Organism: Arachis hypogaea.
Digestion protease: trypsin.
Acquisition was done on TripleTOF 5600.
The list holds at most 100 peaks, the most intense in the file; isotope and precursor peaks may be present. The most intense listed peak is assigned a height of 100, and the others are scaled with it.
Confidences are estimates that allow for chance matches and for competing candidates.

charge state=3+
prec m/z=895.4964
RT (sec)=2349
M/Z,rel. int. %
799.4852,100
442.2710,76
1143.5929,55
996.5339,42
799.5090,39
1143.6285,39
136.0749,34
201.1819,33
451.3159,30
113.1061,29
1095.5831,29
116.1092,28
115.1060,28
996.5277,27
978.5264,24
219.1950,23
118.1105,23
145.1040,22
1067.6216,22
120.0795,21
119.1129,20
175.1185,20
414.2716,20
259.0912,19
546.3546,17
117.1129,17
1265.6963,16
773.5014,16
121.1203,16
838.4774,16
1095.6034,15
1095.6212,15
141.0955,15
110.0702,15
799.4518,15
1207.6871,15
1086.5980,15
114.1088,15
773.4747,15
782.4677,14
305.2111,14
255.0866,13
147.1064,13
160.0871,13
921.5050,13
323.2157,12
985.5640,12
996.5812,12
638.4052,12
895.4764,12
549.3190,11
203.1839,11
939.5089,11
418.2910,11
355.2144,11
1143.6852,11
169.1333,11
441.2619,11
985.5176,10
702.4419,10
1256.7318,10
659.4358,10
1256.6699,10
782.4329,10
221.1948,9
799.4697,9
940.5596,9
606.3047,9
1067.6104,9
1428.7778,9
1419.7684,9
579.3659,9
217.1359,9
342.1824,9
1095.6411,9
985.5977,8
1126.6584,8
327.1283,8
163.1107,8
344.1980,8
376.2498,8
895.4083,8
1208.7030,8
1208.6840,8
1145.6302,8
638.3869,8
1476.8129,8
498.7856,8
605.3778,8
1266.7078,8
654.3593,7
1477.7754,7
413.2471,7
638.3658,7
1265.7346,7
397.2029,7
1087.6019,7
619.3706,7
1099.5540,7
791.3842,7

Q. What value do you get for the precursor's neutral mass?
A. M = (m/z − 1.00728) × 3 = 2683.467 Da.

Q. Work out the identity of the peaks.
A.
ion	m/z
y1 +R	175.1185
y5	605.3778
y6 +P	702.4419
y7 +P	799.4852
y9 +GE	985.5640
y10 +T	1086.5980
y11 +G	1143.6285
y13 +YI	1419.7684
y14 +G	1476.8129
b1 +(itraq8)-H	442.2710
b3 +PV	638.3869
b4²⁺ +A	355.2144
b5 +E	838.4774
b6 +T	939.5089
b7 +G	996.5339
b8 +V	1095.6034
b10 +IG	1265.7346
b11 +Y	1428.7778
y7-NH3	782.4677
b6-H2O	921.5050
b7-H2O	978.5264
a1	414.2716
a8	1067.6216
int PPF	342.1824
int PFV	344.1980
imm H	110.0702
imm Y	136.0749
whole tag	305.2111
reporter ion	113.1061
reporter ion	114.1088
reporter ion	115.1060
reporter ion	116.1092
reporter ion	117.1129
reporter ion	118.1105
reporter ion	119.1129
reporter ion	121.1203
y10+i	1087.6019

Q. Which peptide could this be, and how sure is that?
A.
  (itraq8)-HPVAETGVIGYIGTGEPPFVALR	very high